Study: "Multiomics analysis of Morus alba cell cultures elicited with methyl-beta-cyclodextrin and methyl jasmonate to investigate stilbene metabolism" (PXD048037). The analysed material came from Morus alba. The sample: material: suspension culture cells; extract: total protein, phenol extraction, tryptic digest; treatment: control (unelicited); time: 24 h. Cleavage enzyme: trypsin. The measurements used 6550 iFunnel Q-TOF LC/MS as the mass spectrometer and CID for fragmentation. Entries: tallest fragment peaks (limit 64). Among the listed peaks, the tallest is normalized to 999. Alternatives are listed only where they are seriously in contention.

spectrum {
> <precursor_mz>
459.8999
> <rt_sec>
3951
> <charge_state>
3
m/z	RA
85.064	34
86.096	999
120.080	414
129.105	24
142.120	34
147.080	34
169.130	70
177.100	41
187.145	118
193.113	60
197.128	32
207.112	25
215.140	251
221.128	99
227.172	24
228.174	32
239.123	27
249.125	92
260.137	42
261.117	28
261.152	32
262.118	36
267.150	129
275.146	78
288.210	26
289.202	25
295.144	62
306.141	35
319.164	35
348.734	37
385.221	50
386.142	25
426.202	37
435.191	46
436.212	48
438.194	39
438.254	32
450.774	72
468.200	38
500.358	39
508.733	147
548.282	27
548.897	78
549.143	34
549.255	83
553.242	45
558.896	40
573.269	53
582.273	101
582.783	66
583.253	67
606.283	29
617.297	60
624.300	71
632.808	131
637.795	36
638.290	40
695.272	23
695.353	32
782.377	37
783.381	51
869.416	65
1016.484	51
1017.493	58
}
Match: ITFFSSFYHTK (confident)
Theoretical neutral mass: 1376.6765 Da
Precursor mass error: +1.0 ppm
Matched intensity: 62%
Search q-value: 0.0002
Neutral mass: 1376.678 Da
Fragment assignments: y3 = 385.22 | y3++ = 193.11 | y4 = 548.28 | y5 = 695.35 | y6 = 782.38 | y7 = 869.42 | y8 = 1016.48 | y9++ = 582.27 | y10++ = 632.81 | b2 = 215.14 | y7-H2O++ = 426.20 | y9-H2O++ = 573.27 | y10-NH3++ = 624.30 | b2-H2O = 197.13 | a2 = 187.15 | int TF-CO = 221.13 | int TF = 249.13 | int FF-CO = 267.15 | int FF = 295.14 | immonium L/I = 86.10 | immonium F = 120.08 | y8 isotope = 1017.49